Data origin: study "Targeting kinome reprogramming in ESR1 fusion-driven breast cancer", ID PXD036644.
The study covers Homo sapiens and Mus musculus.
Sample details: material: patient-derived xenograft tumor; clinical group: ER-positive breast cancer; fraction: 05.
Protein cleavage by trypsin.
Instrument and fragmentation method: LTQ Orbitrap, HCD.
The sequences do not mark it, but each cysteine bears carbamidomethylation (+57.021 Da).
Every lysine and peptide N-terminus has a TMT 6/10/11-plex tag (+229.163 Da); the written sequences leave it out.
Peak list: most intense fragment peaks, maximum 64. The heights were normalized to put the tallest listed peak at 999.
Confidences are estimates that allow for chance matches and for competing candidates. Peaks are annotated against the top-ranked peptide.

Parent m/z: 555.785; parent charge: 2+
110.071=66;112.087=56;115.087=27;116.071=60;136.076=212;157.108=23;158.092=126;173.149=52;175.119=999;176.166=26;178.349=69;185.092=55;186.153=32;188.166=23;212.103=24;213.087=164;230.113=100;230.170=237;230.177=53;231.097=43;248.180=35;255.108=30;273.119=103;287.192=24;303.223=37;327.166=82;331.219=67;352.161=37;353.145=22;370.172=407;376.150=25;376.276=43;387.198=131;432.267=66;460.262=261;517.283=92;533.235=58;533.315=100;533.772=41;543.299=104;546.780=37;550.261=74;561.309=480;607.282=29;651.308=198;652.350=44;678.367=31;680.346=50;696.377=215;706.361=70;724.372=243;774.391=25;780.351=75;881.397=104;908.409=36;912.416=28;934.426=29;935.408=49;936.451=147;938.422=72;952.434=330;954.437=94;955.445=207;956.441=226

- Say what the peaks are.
  112.087 = imm R-NH3, 136.076 = imm Y, 157.108 = y(1)-H2O, 158.092 = y(1)-NH3, 175.119 = y(1), 185.092 = internal PD-CO, 213.087 = internal PD, 230.170 = cleaved tag, 231.097 = internal ET, 273.119 = y(2)-NH3, 303.223 = a(1), 331.219 = b(1), 370.172 = y(3)-NH3, 376.150 = internal YPD, 387.198 = y(3), 432.267 = a(2), 460.262 = b(2), 533.235 = y(4)-NH3, 533.315 = a(3), 543.299 = b(3)-H2O, 546.780 = parent-H2O++, 550.261 = y(4), 561.309 = b(3), 651.308 = y(5), 696.377 = a(4), 706.361 = b(4)-H2O, 724.372 = b(4), 780.351 = y(6), 936.451 = b(6)

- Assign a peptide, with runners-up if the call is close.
  TETYPDR (almost certain)

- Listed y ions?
  y1, y3, y4, y5 and y6.

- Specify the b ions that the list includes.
  b1, b2, b3, b4 and b6.

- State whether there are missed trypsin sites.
  It has none.